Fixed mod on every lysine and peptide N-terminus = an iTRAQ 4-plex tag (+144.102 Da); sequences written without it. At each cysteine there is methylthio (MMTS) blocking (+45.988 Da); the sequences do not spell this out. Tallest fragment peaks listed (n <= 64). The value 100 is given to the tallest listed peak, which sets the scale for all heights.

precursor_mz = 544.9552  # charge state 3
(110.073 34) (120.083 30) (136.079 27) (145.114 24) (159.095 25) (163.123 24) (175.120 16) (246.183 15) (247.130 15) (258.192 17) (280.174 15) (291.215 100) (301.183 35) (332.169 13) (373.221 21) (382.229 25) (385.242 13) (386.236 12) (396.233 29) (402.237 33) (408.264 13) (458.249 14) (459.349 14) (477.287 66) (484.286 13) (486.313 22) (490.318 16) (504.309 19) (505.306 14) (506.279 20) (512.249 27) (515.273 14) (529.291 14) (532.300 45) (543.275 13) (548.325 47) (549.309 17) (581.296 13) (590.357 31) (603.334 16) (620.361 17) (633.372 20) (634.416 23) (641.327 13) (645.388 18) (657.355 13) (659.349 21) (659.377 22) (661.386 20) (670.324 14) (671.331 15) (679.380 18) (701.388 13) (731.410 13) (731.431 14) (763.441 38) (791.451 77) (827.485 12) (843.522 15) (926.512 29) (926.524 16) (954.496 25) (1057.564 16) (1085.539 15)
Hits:
1) TRFIEYMAWK (prob. 98%)
Modifications: only the fixed ones; Mass error: -18.3 ppm; Intensity explained: 38%; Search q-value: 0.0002; Protein: CbbQ/NirQ/NorQ/GpvN family protein (p30, Q9X9L2); Protein positions: 47-56; Species: Acidithiobacillus ferrooxidans; Residues whose order the peaks leave open: T1-E5
Ions assigned: 291.22 y1, 477.29 y2, 548.33 y3, 679.38 y4, 791.45 b5, 396.23 b5^2+, 954.50 b6, 1085.54 b7, 543.28 b7^2+, 532.30 b3-NH3, 645.39 b4-NH3, 926.51 a6, 120.08 Imm-F, 136.08 Imm-Y, 159.10 Imm-W

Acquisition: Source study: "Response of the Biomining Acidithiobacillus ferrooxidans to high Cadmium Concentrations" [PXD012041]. Source organism: Acidithiobacillus ferrooxidans ATCC 53993. Conditions of this sample: strain: ATCC 53993; material: cells; itraq mix: control (114), adapted to 100 mM CdSO4 (115), 60 min shock in 75 mM CdSO4 (116). Peptides were generated by digestion with trypsin. Data were collected on TripleTOF 5600.